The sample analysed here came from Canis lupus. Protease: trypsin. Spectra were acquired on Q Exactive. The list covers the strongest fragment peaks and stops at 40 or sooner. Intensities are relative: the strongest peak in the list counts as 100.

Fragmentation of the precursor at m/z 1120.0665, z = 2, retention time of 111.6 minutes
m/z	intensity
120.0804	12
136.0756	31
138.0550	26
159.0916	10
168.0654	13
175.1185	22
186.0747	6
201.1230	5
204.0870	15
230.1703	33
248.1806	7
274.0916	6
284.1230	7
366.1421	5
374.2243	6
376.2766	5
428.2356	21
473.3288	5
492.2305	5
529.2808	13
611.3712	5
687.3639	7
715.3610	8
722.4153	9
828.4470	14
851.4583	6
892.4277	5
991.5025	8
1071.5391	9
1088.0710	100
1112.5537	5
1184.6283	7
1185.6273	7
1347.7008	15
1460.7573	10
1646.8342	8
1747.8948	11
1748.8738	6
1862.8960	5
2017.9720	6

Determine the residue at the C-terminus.
Residue: arginine (R).

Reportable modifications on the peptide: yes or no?
Yes; a TMT 6/10/11-plex tag on the N-terminus and oxidation on M1.

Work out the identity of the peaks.
y1 +R: 175.1185
y6: 722.4153
y7 +E: 851.4583
y9 +GY: 1071.5391
y10 +L: 1184.6283
y11 +Y: 1347.7008
y12 +L: 1460.7573
y13 +W: 1646.8342
y14 +T: 1747.8948
y15 +D: 1862.8960
b2 +(+229.16)-M(+15.99)D: 492.2305
b5 +TWL: 892.4277
b3-CH4SO: 529.2808
b4-CH4SO: 715.3610
b6-CH4SO: 991.5025
imm. Y: 136.0756
imm. W: 159.0916
tag ion: 230.1703
y10 iso1: 1185.6273

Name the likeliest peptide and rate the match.
(+229.16)-M(+15.99)DTWLYLGYEYVTALR, probability 99%

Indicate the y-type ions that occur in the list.
y1, y6, y7, y9, y10, y11, y12, y13, y14 and y15.

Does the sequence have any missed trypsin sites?
Missed cleavages: none.